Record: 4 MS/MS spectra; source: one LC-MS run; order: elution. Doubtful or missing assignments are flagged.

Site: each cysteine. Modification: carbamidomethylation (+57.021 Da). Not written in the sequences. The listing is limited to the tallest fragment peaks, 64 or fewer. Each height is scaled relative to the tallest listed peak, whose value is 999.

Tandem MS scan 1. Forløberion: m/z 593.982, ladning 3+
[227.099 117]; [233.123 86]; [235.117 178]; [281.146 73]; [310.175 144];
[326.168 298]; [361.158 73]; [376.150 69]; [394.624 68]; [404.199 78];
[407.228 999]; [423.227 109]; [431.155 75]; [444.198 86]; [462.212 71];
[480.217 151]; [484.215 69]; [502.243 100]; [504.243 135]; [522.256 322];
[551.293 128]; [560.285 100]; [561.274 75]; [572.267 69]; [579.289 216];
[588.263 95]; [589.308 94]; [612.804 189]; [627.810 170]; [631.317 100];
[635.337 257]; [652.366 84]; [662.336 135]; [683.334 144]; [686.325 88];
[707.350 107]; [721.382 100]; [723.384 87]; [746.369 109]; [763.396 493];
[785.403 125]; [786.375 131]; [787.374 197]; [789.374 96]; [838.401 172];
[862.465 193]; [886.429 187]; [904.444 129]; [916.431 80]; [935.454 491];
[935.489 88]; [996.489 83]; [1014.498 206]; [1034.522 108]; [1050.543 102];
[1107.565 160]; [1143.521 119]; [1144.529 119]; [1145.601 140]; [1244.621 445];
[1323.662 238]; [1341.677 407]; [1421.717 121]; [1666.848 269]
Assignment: LPEVPHGSTVQIDPYK - 99%
Elemental formula: C81H126N20O25
Calculated mass: 1778.9203 Da
Matched intensity: 55%
Precursor neutral mass: 1778.924 Da
Residues the ladder does not order: E3-V4, S8-T9, Y15-K16
Interpreted peaks:
y3 407.228
y6 763.396
y11 1244.621
y12 1341.677
y4 522.256
int PEV 326.168
y15 1666.848
y5 635.337
y12-H2O 1323.662
int PHGSTV 579.289
y7 862.465
int PH 235.117
y10 1107.565
int PHGST 480.217
y2 310.175
b11 1145.601
y4-H2O 504.243
y12-H2O²⁺ 662.336
y14²⁺ 785.403
y6-NH3 746.369
y7-NH3²⁺ 423.227
y9 1050.543
int PEVPH 560.285
int DPY 376.150

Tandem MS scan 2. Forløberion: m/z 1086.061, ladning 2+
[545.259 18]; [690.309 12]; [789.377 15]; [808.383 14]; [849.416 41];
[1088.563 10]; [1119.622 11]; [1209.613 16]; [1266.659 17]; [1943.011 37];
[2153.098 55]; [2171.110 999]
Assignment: EVTGTGYVVFGVITTENEKK - 60%
Precursor neutral mass: 2170.107 Da
Interpreted peaks:
prec 2171.110
y7 849.416
y18 1943.011
b6 545.259
b12 1209.613
b8-H2O 789.377
b7-H2O 690.309

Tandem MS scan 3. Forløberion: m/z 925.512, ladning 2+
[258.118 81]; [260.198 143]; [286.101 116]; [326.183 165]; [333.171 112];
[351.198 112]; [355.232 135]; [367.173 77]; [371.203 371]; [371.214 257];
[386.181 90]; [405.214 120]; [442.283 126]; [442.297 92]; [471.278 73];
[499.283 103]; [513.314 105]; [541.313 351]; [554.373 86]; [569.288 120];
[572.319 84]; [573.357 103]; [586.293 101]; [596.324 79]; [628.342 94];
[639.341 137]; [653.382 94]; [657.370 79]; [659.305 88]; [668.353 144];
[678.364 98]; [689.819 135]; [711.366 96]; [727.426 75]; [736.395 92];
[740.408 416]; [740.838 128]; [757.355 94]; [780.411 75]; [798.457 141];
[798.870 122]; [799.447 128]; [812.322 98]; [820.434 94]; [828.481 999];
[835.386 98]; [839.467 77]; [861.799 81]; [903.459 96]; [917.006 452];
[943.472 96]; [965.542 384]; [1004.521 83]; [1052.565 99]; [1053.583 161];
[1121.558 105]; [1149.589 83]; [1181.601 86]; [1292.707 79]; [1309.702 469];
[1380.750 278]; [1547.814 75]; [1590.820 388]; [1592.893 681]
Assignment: WALVAGSLSHPASLEALK - 99%
Elemental formula: C85H136N22O24
Calculated mass: 1849.0098 Da
Matched intensity: 57%
Precursor neutral mass: 1849.009 Da
Residues the ladder does not order: W1-A2, G6-L8, P11-S13, L14-A16, L17-K18
Interpreted peaks:
y8 828.481
y16 1592.893
y13 1309.702
prec-NH3²⁺ 917.006
y15²⁺ 740.408
b16 1590.820
y9 965.542
b3 371.203
b5 541.313
y14 1380.750
y2 260.198
b8 798.457
b13²⁺ 639.341
int ALVA 355.232
int PASLEA 569.288
a5 513.314
y5 573.357
y10 1052.565
b10-H2O 1004.521
y13-NH3 1292.707

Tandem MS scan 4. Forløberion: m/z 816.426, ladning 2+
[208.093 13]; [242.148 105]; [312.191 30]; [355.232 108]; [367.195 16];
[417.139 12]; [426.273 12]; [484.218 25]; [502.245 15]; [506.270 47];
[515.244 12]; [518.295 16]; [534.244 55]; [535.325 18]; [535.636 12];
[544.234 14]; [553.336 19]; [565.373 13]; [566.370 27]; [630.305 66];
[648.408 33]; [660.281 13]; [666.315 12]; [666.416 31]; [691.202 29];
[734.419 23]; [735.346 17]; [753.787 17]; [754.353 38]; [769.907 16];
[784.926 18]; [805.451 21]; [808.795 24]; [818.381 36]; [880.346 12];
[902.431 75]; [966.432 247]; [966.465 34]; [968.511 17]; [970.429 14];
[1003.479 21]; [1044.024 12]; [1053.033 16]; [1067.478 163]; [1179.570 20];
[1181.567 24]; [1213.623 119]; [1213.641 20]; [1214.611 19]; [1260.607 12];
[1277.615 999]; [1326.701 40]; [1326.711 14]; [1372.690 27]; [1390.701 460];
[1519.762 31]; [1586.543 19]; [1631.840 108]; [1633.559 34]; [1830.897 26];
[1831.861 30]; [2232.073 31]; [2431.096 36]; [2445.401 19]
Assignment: IQLPITPDM[+15.9949]TPSFR - 90%
Elemental formula: C73H118N18O22S
Calculated mass: 1630.8389 Da
Matched intensity: 76%
Precursor neutral mass: 1630.837 Da
Residues the ladder does not order: I1-Q2, P4-I5, P7-D8, M9-T10, P11-R14
Interpreted peaks:
y11 1277.615
y12 1390.701
y8 966.432
y9 1067.478
y11-CH4SO 1213.623
prec 1631.840
b3 355.232
b2 242.148
y8-CH4SO 902.431
y11-H2O²⁺ 630.305
y9²⁺ 534.244
y4 506.270
y12-CH4SO 1326.701
y6 754.353
b6-H2O 648.408
b6 666.416
int PIT 312.191
y12-H2O 1372.690
y9-CH4SO 1003.479
y9-CH4SO²⁺ 502.245
b5 565.373

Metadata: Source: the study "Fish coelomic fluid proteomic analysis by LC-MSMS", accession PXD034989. The enzyme used for digestion was trypsin. The measurements were made on timsTOF Pro.